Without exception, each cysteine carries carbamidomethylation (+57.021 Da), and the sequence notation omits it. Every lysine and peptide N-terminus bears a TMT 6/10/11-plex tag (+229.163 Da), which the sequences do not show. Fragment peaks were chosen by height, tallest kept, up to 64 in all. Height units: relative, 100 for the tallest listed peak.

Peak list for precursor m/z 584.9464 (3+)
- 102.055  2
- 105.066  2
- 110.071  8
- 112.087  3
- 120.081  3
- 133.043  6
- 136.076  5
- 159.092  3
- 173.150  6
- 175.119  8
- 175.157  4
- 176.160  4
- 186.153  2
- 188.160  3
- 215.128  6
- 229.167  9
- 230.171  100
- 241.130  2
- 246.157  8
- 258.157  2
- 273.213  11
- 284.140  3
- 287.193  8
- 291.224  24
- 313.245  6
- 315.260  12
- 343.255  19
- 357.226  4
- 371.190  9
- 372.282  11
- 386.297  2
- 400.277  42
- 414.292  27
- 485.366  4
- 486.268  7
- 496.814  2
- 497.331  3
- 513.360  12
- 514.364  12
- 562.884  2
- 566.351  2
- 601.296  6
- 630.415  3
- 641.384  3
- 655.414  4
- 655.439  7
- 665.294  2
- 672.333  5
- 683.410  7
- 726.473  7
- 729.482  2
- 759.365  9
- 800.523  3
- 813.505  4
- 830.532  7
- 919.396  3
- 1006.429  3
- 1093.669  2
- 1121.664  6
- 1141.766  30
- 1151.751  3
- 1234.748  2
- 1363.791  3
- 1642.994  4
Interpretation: GLPWSCSADEVM(+15.99)R
Assignment confidence: 99%
Elemental formula: C71[13C]4H118N19[15N]O24S2 | Calculated monoisotopic mass: 1751.8174 Da | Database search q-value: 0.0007 | Protein: Heterogeneous nuclear ribonucleoprotein H2 (HNRNPH2, P55795) | Protein positions: 17-29 | Species: Homo sapiens | Neutral mass: 1751.817 Da
Matched peaks: tag ion (230.171), b2 (400.277), a2 (372.282), y7-CH4SO (759.365), y1 (175.119), b1 (287.193), b4 (683.410), y4-CH4SO (486.268), y5-CH4SO (601.296), C(cam) immonium (133.043), y6-CH4SO (672.333), a4 (655.414), y3-CH4SO (357.226), R-NH3 immonium (112.087), y8-CH4SO (919.396), y9-CH4SO (1006.429), b3 (497.331), W immonium (159.092), E immonium (102.055), y5 (665.294), y2-CH4SO (258.157)

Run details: The specimen is from Homo sapiens. Sample conditions: strain: iPSC line with NKX2-1 GFP and SFTPC tdTomato reporters; material: iPSC-derived alveolar epithelial type 2 cells; genotype: doxycycline-inducible KRAS G12D in AAVS1; extract: whole proteome; tmt mix: doxycycline vs vehicle. Digestion enzyme: trypsin. The data come from Q Exactive HF-X. Processing: isotope clusters collapsed and converted to charge 1; other peaks left as measured.